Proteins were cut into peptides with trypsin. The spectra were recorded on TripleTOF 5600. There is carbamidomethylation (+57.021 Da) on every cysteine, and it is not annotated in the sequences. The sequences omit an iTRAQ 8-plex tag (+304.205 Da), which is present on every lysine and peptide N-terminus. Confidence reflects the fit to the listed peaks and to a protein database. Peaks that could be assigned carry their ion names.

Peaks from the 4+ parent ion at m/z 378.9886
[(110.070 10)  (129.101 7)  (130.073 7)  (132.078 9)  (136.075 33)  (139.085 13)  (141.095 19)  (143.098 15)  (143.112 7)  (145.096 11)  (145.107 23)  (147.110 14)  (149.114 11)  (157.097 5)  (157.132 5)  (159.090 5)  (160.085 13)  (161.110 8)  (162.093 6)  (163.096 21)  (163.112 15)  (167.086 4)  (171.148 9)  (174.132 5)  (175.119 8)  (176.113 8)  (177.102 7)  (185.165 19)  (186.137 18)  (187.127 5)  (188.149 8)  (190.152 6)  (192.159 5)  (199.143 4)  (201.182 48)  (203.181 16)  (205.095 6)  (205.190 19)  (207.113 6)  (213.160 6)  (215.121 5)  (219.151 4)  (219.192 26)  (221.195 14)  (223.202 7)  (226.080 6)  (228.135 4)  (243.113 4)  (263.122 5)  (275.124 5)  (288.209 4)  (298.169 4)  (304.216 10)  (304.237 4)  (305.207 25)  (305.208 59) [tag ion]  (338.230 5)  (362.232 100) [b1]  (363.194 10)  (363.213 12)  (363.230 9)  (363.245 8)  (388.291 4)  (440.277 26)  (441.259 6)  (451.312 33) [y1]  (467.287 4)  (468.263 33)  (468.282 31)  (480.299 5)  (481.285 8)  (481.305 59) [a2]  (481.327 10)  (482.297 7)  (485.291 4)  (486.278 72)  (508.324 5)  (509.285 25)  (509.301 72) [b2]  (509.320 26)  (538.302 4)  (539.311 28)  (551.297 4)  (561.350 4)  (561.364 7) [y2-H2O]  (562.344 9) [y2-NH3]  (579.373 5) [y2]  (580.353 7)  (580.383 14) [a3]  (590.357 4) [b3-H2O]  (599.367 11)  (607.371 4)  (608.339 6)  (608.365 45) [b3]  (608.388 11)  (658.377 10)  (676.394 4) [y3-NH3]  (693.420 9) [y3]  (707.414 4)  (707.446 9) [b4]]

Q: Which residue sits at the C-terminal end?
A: Lysine [K].

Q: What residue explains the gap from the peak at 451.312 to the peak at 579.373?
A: It works out to 128.061, which fits glutamine (Q) (residue mass 128.059).

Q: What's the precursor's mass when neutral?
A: Mass (neutral) 1511.925 Da, computed as (m/z − 1.00728) × 4.

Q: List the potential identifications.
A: GFVVINQK, high, 99%